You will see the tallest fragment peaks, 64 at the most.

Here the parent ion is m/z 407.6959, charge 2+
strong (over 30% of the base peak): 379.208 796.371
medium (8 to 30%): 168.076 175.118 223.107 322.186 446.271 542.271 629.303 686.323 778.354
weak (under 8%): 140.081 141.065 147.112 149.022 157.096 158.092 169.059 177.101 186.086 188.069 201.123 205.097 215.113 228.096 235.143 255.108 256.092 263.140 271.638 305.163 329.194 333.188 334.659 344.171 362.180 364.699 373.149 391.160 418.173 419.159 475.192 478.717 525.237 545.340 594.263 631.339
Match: QGSYGFR
Confidence: 99%
Mods: none
Chemical formula: C36H51N11O11
Calculated mass: 813.3770 Da
Error: +0.4 ppm
Explained intensity: 57%
Bonds covered: 6 of 6
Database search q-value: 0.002
Species: Homo sapiens
Ions assigned: y1 at 175.118; y2 at 322.186; y3 at 379.208; y4 at 542.271; y4(2+) at 271.638; y5 at 629.303; y6 at 686.323; b2 at 186.086; y2-NH3 at 305.163; y3-NH3 at 362.180; y6-H2O(2+) at 334.659; b2-H2O at 168.076; b2-NH3 at 169.059; b3-H2O at 255.108; b3-NH3 at 256.092; b4-H2O at 418.173; b4-NH3 at 419.159; b5-H2O at 475.192; a2 at 158.092; int GF-CO at 177.101; int GF at 205.097

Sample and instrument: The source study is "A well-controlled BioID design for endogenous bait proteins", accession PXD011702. The sample was obtained from Homo sapiens. Enzyme: trypsin. The mass spectrometer used for acquisition was Q Exactive. Charge deconvolution was applied to those fragments whose charge was readable.